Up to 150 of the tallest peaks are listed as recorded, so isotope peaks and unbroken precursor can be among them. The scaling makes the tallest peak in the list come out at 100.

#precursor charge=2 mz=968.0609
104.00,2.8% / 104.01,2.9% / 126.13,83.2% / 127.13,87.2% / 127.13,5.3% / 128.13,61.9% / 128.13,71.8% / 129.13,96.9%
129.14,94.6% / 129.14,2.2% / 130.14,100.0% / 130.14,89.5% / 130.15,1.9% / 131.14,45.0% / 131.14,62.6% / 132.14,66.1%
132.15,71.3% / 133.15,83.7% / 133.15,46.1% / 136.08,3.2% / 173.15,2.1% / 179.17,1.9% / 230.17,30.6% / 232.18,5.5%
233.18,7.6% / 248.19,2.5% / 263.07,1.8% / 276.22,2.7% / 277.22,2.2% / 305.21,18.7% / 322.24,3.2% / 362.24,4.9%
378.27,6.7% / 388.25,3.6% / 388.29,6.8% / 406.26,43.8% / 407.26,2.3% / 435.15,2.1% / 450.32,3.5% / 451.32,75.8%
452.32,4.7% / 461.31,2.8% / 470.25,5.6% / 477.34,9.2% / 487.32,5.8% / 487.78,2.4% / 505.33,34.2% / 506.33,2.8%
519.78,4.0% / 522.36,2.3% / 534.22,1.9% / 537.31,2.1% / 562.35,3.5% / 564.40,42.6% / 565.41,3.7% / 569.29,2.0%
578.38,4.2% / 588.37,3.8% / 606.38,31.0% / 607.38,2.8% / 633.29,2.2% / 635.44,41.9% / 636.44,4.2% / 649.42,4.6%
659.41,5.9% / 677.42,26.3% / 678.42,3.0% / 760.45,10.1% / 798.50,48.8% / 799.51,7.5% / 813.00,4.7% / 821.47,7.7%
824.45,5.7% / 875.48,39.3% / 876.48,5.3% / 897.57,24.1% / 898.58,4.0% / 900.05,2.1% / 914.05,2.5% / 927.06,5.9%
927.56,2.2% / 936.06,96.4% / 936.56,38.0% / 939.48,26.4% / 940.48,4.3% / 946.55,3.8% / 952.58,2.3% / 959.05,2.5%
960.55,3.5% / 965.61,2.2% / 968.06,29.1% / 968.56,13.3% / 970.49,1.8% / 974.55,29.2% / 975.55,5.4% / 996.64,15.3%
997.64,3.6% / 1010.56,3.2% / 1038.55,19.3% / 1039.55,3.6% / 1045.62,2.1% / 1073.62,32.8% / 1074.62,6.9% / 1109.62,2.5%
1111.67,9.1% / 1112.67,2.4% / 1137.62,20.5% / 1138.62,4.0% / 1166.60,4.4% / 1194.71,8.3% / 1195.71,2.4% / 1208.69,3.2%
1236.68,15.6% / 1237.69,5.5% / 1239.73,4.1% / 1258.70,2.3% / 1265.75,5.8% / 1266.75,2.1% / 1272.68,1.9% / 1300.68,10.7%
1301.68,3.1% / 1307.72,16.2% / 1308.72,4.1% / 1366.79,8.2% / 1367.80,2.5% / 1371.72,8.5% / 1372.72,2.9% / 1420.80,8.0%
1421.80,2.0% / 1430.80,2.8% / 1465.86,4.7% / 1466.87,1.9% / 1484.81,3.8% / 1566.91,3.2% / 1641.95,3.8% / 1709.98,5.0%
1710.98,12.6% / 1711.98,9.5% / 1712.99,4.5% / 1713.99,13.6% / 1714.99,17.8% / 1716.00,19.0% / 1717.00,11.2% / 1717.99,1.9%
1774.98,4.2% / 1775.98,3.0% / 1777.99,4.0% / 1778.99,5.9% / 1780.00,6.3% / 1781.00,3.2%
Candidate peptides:
* (+304.21)-TVTAM(+15.99)DVVYALK(+304.21) (firm)
Chemical formula: C75[13C]14H149N15[15N]4O25S | Calculated monoisotopic mass: 1934.1044 Da | Mass error: +1.5 ppm | Explained intensity: 88% | Protein: Histone H4 (H4C1, P62805) | Protein positions: 81-92 | Organism: Homo sapiens | Observed mass: 1934.107 Da | Stretches of unproven order: none
What each peak is:
m/z 130.14: tag reporter
m/z 129.13: tag reporter
m/z 936.06: parent-CH4SO(2+)
m/z 129.14: tag reporter
m/z 130.14: tag reporter
m/z 127.13: tag reporter
m/z 133.15: tag reporter
m/z 126.13: tag reporter
m/z 451.32: y1
m/z 128.13: tag reporter
m/z 132.15: tag reporter
m/z 132.14: tag reporter
m/z 131.14: tag reporter
m/z 128.13: tag reporter
m/z 798.50: y4
m/z 133.15: tag reporter
m/z 131.14: tag reporter
m/z 406.26: b1
m/z 564.40: y2
m/z 635.44: y3
m/z 875.48: b6-CH4SO
m/z 936.56: parent-CH4SO(2+)+i
m/z 505.33: b2
m/z 1073.62: b8-CH4SO
m/z 606.38: b3
m/z 974.55: b7-CH4SO
m/z 968.06: parent(2+)
m/z 939.48: b6
m/z 677.42: b4
m/z 897.57: y5
m/z 1137.62: b8
m/z 1038.55: b7
m/z 305.21: tag ion
m/z 1307.72: b10-CH4SO
m/z 1236.68: b9-CH4SO
m/z 996.64: y6
m/z 968.56: parent(2+)+i
m/z 1300.68: b9
m/z 760.45: b5-CH4SO
m/z 477.34: a2
m/z 1111.67: y7
m/z 1371.72: b10
m/z 1194.71: y8-CH4SO
m/z 1366.79: y10-CH4SO
m/z 1420.80: b11-CH4SO
m/z 799.51: y4+i
m/z 1074.62: b8-CH4SO+i
m/z 378.27: a1
m/z 659.41: b4-H2O
m/z 487.32: b2-H2O
m/z 1265.75: y9-CH4SO
m/z 824.45: b5
m/z 1237.69: b9-CH4SO+i
m/z 975.55: b7-CH4SO+i
m/z 127.13: tag reporter
m/z 876.48: b6-CH4SO+i
m/z 1465.86: y11-CH4SO
m/z 452.32: y1+i
m/z 649.42: a4
m/z 940.48: b6+i
m/z 636.44: y3+i
m/z 578.38: a3
m/z 1308.72: b10-CH4SO+i
m/z 898.58: y5+i
m/z 1138.62: b8+i
m/z 1484.81: b11
m/z 588.37: b3-H2O
m/z 565.41: y2+i
m/z 1039.55: b7+i
m/z 997.64: y6+i
m/z 136.08: Y immonium
m/z 1010.56: a7
m/z 1301.68: b9+i
m/z 678.42: b4+i
m/z 1372.72: b10+i
m/z 607.38: b3+i
m/z 506.33: b2+i
m/z 1430.80: y10
m/z 959.05: parent-H2O(2+)
m/z 1109.62: a8
m/z 1367.80: y10-CH4SO+i
m/z 1195.71: y8-CH4SO+i
m/z 1112.67: y7+i
m/z 1258.70: y8
m/z 407.26: b1+i
m/z 129.14: tag reporter
m/z 1266.75: y9-CH4SO+i
m/z 435.15: internal-TAM(+15.99)D
m/z 1421.80: b11-CH4SO+i
m/z 1272.68: a9
m/z 130.15: tag reporter
m/z 1466.87: y11-CH4SO+i
m/z 263.07: internal-M(+15.99)D

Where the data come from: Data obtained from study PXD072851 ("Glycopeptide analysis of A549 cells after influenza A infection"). Sample details: organism: Homo sapiens; influenza A virus; strain: A549; material: cells; fraction: F13. Digestion enzyme: trypsin. Note that fragmentation was by HCD.